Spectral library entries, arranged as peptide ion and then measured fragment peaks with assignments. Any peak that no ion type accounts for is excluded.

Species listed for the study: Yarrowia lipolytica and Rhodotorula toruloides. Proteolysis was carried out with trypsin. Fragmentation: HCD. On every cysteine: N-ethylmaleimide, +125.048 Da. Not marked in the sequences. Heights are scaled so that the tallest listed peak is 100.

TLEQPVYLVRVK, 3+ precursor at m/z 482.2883
129.102 3 y1-H2O+
136.075 10 imm(Y)
147.113 4 y1+
187.144 100 a2+
197.128 7 b2-H2O+
215.139 22 b2+
240.098 12 internal EQ-H2O
243.133 4 internal LE
258.108 14 internal EQ
307.721 3 y5++
344.180 3 b3+
360.193 4 internal PVY
389.254 3 y6++
402.283 6 y3+
438.786 2 y7++
454.230 3 b4-H2O+
472.240 8 b4+
487.314 65 y8++
501.351 16 y4+
542.832 18 y9-NH3++
551.344 3 y9++
569.295 3 b5+
606.859 20 y10-H2O++
614.435 20 y5+
615.864 40 y10++
668.360 3 b6+
672.405 10 y11++
777.497 51 y6+
876.562 10 y7+
973.617 58 y8+
Est. probability: 99%

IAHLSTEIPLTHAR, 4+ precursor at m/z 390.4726
110.070 16 imm(H)
175.118 10 y1+
181.108 3 internal AH-CO
183.148 38 internal IP-CO
192.110 6 y3++
197.128 4 internal LT-H2O
203.101 3 internal TE-CO
209.102 19 internal AH
211.143 13 internal IP
215.138 8 internal LT
223.154 3 internal HL-CO
231.097 7 internal TE
232.137 12 y6+++
239.113 3 internal TH
242.634 9 y4++
246.155 9 y2+
251.149 6 internal HL
299.176 8 y5++
304.175 4 b3-H2O+
312.190 3 internal PLT
322.187 37 b3+
338.698 21 y6-H2O++
347.703 100 y6++
366.186 3 y3-NH3+
383.214 20 y3+
404.245 6 y7++
407.275 3 a4+
409.219 5 internal AHLS
435.271 12 b4+
466.251 3 y4-H2O+
467.236 3 y4-NH3+
484.262 88 y4+
504.291 4 b5-H2O+
522.302 6 b5+
579.335 6 y5-H2O+
580.323 2 y5-NH3+
597.346 49 y5+
605.341 10 b6-H2O+
623.352 5 b6+
676.388 3 y6-H2O+
677.376 3 y6-NH3+
694.399 72 y6+
724.397 6 a7+
734.383 17 b7-H2O+
752.393 30 b7+
807.487 3 y7+
Est. probability: 99%

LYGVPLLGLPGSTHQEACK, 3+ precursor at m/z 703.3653
129.102 5 y1-H2O+
136.075 13 imm(Y)
183.149 10 internal PL-CO
199.180 2 internal LL-CO
211.144 12 internal PL
227.174 3 internal LL
249.160 29 a2+
268.165 2 internal GLP
277.155 26 b2+
320.161 3 internal YGV
324.228 7 internal PLL
334.176 44 b3+
381.250 17 internal PLLG
405.250 25 a4+
433.247 8 b4+
446.208 2 y3+
494.335 18 internal PLLGL
591.766 21 y10++
648.314 2 y11++
676.821 7 y12++
733.361 13 y13++
789.901 3 y14++
829.425 4 y15-H2O++
838.431 100 y15++
840.380 2 y6+
916.473 10 y17++
998.011 4 y18++
1028.440 2 y8+
1085.470 4 y9+
1164.513 4 y10-H2O+
1182.526 94 y10+
1295.618 5 y11+
1352.633 17 y12+
1465.718 6 y13+
Est. probability: 99%